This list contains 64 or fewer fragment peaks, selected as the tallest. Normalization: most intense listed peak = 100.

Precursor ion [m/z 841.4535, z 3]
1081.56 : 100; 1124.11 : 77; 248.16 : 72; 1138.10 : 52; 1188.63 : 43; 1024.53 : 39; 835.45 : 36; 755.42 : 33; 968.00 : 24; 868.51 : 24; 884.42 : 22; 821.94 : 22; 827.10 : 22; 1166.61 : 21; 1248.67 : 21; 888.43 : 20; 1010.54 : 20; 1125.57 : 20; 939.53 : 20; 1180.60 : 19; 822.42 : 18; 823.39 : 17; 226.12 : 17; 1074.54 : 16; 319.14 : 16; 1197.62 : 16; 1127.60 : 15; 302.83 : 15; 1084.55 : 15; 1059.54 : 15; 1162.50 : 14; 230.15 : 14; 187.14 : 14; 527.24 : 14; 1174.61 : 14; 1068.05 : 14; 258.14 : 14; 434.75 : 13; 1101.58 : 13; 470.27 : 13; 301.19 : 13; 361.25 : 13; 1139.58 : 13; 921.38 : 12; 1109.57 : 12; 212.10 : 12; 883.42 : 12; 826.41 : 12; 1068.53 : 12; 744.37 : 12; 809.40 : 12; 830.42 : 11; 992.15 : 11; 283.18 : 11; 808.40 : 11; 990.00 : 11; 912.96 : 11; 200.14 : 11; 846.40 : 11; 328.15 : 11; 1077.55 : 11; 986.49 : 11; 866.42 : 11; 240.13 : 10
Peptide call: TGRVGNLGLATSFFNERNINITK, low or TGRVGNLGLATSFFNERNLNITK, low
The sequence fits with Ile and with Leu.
Explained peaks under the best match:
b20²⁺: 1081.56
y2: 248.16
b21²⁺: 1138.10
b22²⁺: 1188.63
b19²⁺: 1024.53
precursor-H2O³⁺: 835.45
b8: 755.42
b18²⁺: 968.00
b9: 868.51
y10: 1248.67
b10: 939.53
b12: 1127.60
y9-NH3: 1084.55
y2-H2O: 230.15
b9²⁺: 434.75
y9: 1101.58
b10²⁺: 470.27
y3: 361.25

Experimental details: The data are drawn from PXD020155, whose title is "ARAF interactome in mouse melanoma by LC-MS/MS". This sample is of Mus musculus origin. The sample: strain: NRAS-mutated mouse melanoma cells; material: cultured melanoma cells; medium: HAM F-12 with 10% fetal bovine serum; extract: anti-ARAF immunoprecipitation, on-bead tryptic digest. Digestion: trypsin. The measurements used Q Exactive HF-X as the mass spectrometer and HCD for fragmentation.